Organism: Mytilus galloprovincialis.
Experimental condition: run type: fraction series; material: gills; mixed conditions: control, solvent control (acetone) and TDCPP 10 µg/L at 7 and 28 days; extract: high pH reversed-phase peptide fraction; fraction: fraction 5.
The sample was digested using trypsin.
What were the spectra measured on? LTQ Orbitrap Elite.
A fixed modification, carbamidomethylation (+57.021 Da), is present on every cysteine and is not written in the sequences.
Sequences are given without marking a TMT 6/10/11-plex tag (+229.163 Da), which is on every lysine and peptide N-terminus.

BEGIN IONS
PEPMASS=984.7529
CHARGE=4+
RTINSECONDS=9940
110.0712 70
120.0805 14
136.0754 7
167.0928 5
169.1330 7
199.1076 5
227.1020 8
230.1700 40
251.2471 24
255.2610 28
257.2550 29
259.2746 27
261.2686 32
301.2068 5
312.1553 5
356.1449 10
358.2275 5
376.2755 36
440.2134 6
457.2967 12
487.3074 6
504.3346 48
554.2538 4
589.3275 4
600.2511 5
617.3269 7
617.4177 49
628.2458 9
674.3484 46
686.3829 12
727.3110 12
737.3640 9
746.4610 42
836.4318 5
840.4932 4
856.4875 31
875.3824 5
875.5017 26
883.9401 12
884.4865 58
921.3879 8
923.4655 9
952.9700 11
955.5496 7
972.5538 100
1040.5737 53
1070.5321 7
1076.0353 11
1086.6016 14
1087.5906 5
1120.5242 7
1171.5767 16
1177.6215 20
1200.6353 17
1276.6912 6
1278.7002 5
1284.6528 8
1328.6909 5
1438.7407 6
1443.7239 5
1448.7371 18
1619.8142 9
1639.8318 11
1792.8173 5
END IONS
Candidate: AGVCGPIVGHVGDGNFHVFFPVDQNNPEELQK, probability 0.99
Formula: C171[13C]8H269N45[15N]2O51S
Calculated monoisotopic mass: 3934.9830 Da
Share of listed intensity explained: 71%
Cleavages seen: 23 of 31
Protein: Probable D-lactate dehydrogenase, mitochondrial (MGAL_10B078914, A0A8B6G6Z2)
Organism: Mytilus galloprovincialis
Observed mass: 3934.982 Da
Residues the ladder does not order: P6-I7, V8-G9, G12-D13, G14-N15, H17-F20, P21-V22
Fragment annotation:
mz,ion
376.2755,y1
504.3346,y2
617.4177,y3
746.4610,y4
875.5017,y5
972.5538,y6
1086.6016,y7
1200.6353,y8
1328.6909,y9
1443.7239,y10
1639.8318,y12
301.2068,b1
358.2275,b2
457.2967,b3
617.3269,b4
674.3484,b5
884.4865,b7
1040.5737,b9
1177.6215,b10
589.3275,b10(2+)
1276.6912,b11
1448.7371,b13
1619.8142,b15
883.9401,b16(2+)
487.3074,y2-17
856.4875,a7
199.1076,int(PE-28)
227.1020,int(PE)
312.1553,int(PVD)
356.1449,int(PEE)
440.2134,int(PVDQ)
554.2538,int(PVDQN)
110.0712,imm. H
120.0805,imm. F
230.1700,whole tag